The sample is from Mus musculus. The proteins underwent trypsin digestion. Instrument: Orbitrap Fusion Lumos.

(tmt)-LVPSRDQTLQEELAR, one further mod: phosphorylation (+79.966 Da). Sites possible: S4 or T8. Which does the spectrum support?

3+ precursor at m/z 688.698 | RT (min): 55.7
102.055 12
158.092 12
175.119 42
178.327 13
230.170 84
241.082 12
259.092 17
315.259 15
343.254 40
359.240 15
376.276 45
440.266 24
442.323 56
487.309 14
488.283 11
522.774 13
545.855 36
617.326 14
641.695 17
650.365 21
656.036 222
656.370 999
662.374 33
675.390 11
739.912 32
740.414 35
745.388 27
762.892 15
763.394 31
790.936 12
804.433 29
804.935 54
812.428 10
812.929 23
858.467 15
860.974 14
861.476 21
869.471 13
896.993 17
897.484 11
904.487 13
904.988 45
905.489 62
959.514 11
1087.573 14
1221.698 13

The modification is on S4: (tmt)-LVPS(ph)RDQTLQEELAR. With the modification on S4 there is a fit to y8 at 959.514 and y9 at 1087.573; with it on T8 there is not.

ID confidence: very strong
Assigned peaks: {"immonium E": 102.06, "y1-NH3": 158.09, "y1": 175.12, "intact tag": 230.17, "a1": 315.26, "b1": 343.25, "y3": 359.24, "b6-H3PO4++": 440.27, "b2": 442.32, "y4": 488.28, "y5": 617.33, "precursor-H3PO4+++": 656.04, "b10-H3PO4++": 675.39, "b11-H3PO4++": 739.91, "b11-H3PO4++ M+1": 740.41, "y6": 745.39, "y13-H3PO4++": 762.89, "b12-H3PO4++": 804.43, "b12-H3PO4++ M+1": 804.94, "y14-H3PO4++": 812.43, "y7": 858.47, "b13-H3PO4++": 860.97, "b13-H3PO4++ M+1": 861.48, "y8": 959.51, "y9": 1087.57}